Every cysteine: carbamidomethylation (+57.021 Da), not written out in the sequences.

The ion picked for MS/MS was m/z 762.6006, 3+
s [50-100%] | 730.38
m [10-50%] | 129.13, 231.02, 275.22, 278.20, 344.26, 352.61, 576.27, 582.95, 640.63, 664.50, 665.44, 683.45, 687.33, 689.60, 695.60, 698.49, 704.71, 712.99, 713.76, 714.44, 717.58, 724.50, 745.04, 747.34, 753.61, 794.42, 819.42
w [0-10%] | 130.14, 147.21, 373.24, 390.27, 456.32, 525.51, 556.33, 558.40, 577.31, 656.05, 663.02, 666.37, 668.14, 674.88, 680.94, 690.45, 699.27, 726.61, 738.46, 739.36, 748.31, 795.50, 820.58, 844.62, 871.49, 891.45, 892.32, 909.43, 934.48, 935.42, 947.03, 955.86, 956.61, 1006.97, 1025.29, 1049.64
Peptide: S[Phospho]AHEEEEDDDDDDQGEDKK
Conf.: confident
Modified residues: phosphorylation on S1 | Monoisotopic mass: 2284.7765 Da | Intensity explained: 45% | Cleavages seen: 12 of 18 | Precursor neutral mass: 2284.780 Da | Residues whose order the peaks leave open: S1-A2, E5-D8, D13-Q14, G15-E16
Fragment matches: 129.13 y1-H2O; 147.21 y1; 275.22 y2; 278.20 b3-H3PO4; 390.27 y3; 525.51 y9 2+; 558.40 y5-H2O; 576.27 y5; 577.31 y5 isotope; 582.95 y10 2+; 640.63 y11 2+; 683.45 y17 3+; 687.33 y6-NH3; 730.38 precursor-H3PO4 3+; 794.42 b7-H3PO4; 819.42 y7; 820.58 y7 isotope; 891.45 y15 2+; 909.43 b8-H3PO4; 934.48 y8; 947.03 y16-H2O 2+; 955.86 y16 2+; 1049.64 y9

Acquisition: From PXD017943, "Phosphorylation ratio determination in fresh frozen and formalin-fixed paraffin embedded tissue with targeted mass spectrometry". Sample organism: Homo sapiens. Recorded on Orbitrap Fusion Lumos. Fragments were measured at unit resolution, so match them within 0.5 m/z.